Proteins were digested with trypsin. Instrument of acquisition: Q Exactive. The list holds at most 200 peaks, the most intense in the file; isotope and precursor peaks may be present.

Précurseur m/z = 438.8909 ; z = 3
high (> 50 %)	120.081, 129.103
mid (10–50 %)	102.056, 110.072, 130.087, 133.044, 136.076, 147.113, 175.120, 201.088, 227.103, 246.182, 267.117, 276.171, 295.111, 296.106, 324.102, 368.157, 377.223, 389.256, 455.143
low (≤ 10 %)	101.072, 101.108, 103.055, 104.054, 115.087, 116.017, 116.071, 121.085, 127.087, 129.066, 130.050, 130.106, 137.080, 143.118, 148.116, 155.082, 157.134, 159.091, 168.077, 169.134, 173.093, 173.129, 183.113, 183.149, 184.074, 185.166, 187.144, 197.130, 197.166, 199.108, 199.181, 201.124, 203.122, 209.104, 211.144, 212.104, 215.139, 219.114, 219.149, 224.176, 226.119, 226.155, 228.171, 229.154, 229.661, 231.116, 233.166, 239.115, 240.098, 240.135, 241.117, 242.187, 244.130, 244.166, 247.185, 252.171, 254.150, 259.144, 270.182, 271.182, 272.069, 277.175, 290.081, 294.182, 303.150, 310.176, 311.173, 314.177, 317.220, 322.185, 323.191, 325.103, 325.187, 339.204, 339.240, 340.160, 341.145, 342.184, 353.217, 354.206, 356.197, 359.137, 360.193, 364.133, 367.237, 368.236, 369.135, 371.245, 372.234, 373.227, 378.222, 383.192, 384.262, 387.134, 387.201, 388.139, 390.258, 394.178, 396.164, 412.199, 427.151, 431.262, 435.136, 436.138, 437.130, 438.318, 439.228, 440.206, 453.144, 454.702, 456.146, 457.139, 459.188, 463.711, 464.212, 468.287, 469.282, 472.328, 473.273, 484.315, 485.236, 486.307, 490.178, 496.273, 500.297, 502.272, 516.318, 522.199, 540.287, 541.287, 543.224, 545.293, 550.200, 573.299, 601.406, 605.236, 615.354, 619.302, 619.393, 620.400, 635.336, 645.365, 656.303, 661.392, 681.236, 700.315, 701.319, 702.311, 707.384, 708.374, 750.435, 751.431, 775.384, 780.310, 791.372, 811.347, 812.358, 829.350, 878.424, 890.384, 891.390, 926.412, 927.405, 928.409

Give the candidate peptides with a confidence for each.
FKIPEC(cam)YMVK
How sure: 99%

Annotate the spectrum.
F immonium 120.081 | y1-H2O 129.103 | Y immonium 136.076 | y1 147.113 | y1-NH3 130.087 | E immonium 102.056 | b3 389.256 | b2 276.171 | y2 246.182 | internal C(cam)YM 455.143 | C(cam) immonium 133.044 | y3 377.223 | y4 540.287 | internal PEC(cam) 387.134 | F immonium isotope 121.085 | M immonium 104.054 | b3-H2O 371.245 | y7 926.412 | y5 700.315 | internal EC(cam)Y-H2O 435.136 | b3 isotope 390.258 | y1-H2O isotope 130.106 | internal PEC(cam)Y 550.200 | y2-H2O 228.171 | y7++ 463.711 | y4 isotope 541.287 | y5 isotope 701.319 | y6 829.350 | internal PEC(cam)YM 681.236 | b4 486.307 | b2-NH3 259.144 | y2 isotope 247.185 | K immonium 101.108 | b2 isotope 277.175 | Y immonium isotope 137.080 | y1 isotope 148.116 | internal KIP 339.240 | internal C(cam)YM isotope 456.146 | internal EC(cam)Y 453.144 | y2-NH3 229.154 | y6-H2O 811.347 | y7-H2O++ 454.702 | y7++ isotope 464.212 | b4-NH3 469.282 | internal PEC(cam)YMV 780.310 | b5 615.354 | internal YMV 394.178 | b6 775.384 | b3-NH3 372.234 | internal PEC(cam) isotope 388.139 | internal EC(cam)Y-H2O isotope 436.138 | y3-NH3 360.193

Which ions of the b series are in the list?
b2, b3, b4, b5 and b6.

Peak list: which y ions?
y1, y2, y3, y4, y5, y6 and y7.

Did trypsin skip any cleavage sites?
Yes, 1: after K2.